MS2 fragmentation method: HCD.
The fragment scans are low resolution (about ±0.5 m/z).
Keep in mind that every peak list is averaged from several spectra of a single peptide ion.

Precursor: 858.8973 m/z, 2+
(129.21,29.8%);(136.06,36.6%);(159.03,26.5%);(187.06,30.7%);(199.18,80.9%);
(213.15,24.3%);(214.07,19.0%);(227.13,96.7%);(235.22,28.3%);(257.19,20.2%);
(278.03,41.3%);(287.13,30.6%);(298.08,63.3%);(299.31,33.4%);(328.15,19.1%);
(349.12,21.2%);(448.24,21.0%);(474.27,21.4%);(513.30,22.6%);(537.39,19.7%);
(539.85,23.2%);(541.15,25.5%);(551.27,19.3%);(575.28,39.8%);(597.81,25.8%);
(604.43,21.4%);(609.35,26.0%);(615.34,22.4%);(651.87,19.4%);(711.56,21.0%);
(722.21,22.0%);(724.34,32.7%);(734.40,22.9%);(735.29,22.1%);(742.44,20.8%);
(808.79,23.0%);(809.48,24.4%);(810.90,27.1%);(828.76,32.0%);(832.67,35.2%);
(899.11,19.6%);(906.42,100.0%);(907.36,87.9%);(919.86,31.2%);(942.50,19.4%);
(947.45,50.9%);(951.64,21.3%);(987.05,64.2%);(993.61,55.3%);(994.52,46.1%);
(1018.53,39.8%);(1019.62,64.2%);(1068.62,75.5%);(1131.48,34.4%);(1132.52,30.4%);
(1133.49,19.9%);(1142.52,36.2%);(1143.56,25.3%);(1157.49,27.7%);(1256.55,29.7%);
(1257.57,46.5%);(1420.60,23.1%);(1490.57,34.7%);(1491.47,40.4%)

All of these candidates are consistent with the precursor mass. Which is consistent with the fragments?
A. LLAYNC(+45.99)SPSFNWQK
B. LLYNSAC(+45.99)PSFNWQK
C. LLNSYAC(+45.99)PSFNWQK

Answer: A, LLAYNC(+45.99)SPSFNWQK. Matching b and y ions: 12 for A, 9 for B and 9 for C.

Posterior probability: 99%
Peak labels: 136.06 Imm-Y; 159.03 Imm-W; 199.18 a2; 227.13 b2; 257.19 y2-H2O; 298.08 b3; 575.28 y4 or b5; 722.21 y5; 724.34 b6; 809.48 y6; 906.42 y7; 993.61 y8; 1142.52 y9 or b10; 1256.55 y10 or b11; 1490.57 y12; 1491.47 y12 13C